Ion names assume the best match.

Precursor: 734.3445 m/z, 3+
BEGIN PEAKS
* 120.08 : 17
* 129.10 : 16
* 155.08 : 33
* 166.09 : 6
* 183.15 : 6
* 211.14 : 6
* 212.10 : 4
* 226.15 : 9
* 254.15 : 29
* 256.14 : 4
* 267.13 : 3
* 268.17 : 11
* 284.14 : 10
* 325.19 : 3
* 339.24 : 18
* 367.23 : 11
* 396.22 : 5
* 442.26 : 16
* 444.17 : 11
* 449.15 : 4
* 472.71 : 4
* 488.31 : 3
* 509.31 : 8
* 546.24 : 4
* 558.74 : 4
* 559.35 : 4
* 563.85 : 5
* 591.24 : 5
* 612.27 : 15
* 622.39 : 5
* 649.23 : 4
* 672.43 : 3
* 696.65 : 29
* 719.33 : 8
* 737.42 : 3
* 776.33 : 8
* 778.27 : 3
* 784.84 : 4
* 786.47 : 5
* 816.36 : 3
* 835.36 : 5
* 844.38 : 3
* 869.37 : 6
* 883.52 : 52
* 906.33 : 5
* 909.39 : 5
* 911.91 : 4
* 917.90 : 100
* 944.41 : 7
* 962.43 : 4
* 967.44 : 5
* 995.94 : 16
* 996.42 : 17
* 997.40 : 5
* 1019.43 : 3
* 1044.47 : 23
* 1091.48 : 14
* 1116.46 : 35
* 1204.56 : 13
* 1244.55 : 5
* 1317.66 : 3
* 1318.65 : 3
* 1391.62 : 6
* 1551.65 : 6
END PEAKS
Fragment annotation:
- 166.09: y1
- 267.13: y2
- 649.23: y5
- 778.27: y6
- 906.33: y7
- 1019.43: y8
- 1116.46: y9
- 1244.55: y10
- 1391.62: y11
- 1551.65: y12
- 776.33: y12(2+)
- 869.37: y13(2+)
- 917.90: y14(2+)
- 967.44: y15(2+)
- 995.94: y16(2+)
- 1044.47: y17(2+)
- 696.65: y17(3+)
- 211.14: b2
- 268.17: b3
- 367.23: b4
- 909.39: y14-NH3(2+)
- 183.15: a2
- 339.24: a4
- 155.08: internal PG
- 226.15: internal KP
- 254.15: internal PGV
- 256.14: internal PW-CO
- 284.14: internal PW
- 444.17: internal PWC[+57.0215]
- 591.24: internal PWC[+57.0215]F
- 719.33: internal PWC[+57.0215]FK
- 120.08: imm(F)
Best candidate: IPGVPWC[+57.0215]FKPLQEAEC[+57.0215]TF plus a sodium ion in place of a proton (+21.982 Da), site not determined - highly likely, 90%
Precursor neutral mass: 2200.012 Da

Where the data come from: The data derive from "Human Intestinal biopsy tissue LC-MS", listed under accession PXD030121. The sample comes from Homo sapiens. The sample: material: colon biopsy tissue; clinical group: severe ulcerative colitis; treatment: none (no infliximab history). The protein sample was treated with trypsin for digestion. Fragmentation by HCD; spectra measured on Orbitrap Exploris 480.